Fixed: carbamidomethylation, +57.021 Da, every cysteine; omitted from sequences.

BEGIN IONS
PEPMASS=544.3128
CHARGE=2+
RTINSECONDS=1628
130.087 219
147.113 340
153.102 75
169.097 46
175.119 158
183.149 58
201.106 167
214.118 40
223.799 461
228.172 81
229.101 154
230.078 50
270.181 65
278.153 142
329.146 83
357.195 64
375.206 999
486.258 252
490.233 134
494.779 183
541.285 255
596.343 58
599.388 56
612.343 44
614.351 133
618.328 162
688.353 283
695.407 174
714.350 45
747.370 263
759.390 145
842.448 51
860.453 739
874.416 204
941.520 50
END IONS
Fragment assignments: y_1 at 147.11, y_2 at 278.15, y_3 at 375.21, y_4 at 490.23, y_5 at 618.33, y_6 at 747.37, y_7 at 860.45, y_8(2+) at 494.78, b_2 at 228.17, b_8 at 941.52, y_1-NH3 at 130.09, y_3-H2O at 357.20, y_7-H2O at 842.45, b_6-H2O at 695.41, int(PM-CO) at 201.11, int(PM) at 229.10, int(IEKD) at 486.26
Possible sequences:
1. VKIEKDPMK (prob. 99%)
Calculated mass: 1086.6107 Da
Precursor mass error: +0.3 ppm
Explained intensity: 65%
Precursor neutral mass: 1086.611 Da
Stretches of unproven order: none

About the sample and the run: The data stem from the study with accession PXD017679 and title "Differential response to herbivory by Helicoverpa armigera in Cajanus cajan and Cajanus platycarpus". The material is from Cajanus cajan. Experimental condition: material: leaf. For digestion, trypsin was used. Instrument of acquisition: Q Exactive HF.